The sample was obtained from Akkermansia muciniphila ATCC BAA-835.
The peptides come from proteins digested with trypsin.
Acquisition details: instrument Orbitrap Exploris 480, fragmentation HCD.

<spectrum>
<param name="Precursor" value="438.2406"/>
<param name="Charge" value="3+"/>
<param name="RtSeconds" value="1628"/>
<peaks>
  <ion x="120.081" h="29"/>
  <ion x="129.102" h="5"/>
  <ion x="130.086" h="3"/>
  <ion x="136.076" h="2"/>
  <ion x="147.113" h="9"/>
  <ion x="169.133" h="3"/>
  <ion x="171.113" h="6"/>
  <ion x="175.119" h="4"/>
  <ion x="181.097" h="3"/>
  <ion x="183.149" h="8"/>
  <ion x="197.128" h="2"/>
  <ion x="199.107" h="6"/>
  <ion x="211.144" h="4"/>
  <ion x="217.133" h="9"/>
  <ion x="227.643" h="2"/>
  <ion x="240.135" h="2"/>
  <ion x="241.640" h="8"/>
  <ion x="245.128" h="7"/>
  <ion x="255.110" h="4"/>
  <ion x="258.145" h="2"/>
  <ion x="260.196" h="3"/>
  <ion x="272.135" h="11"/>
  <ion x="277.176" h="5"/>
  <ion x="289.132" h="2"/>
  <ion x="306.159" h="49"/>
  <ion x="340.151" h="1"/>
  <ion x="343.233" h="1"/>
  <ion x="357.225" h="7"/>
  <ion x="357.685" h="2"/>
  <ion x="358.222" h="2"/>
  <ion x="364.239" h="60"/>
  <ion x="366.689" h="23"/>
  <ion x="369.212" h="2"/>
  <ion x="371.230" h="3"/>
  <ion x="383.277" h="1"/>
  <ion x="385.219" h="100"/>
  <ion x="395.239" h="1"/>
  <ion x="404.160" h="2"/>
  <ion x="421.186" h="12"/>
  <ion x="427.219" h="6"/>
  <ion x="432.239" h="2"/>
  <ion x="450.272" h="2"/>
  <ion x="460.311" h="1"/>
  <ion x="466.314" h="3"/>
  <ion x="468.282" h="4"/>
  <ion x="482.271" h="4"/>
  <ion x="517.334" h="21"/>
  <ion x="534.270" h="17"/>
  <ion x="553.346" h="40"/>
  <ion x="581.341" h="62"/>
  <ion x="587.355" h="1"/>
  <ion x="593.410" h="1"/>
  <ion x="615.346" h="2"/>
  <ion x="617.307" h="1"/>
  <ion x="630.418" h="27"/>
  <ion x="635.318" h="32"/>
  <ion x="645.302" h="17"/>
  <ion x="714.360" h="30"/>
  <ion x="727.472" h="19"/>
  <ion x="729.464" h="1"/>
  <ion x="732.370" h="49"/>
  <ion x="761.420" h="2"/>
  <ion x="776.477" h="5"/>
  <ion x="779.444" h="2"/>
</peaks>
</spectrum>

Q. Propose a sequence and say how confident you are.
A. DRIPVPTIDMR
P(correct): 99%

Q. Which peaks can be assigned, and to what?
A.
  385.219 b3
  581.341 b5
  306.159 y2
  732.370 y6
  553.346 a5
  635.318 y5
  714.360 y6-H2O
  366.689 y6++
  534.270 y4
  421.186 y3
  272.135 b2
  183.149 internal IP-CO
  241.640 b4++
  357.225 a3
  171.113 internal PT-CO
  427.219 internal PTID
  199.107 internal PT
  175.119 y1
  482.271 b4
  211.144 internal IP
  255.110 b2-NH3
  169.133 internal PV-CO
  466.314 internal RIPV
  181.097 internal PT-H2O
  779.444 b7
  289.132 y2-NH3
  432.239 prec-H2O+++
  357.685 y6-H2O++
  197.128 internal PV
  404.160 y3-NH3
  617.307 y5-H2O
Further peaks fit a co-eluting peptide: FPIGTVIK, charge 2, m/z 437.77; its peaks: y1 147.113, b2 245.128, y2 260.196, y4 460.311, y5 517.334, b6 615.346, y6 630.418, y7 727.472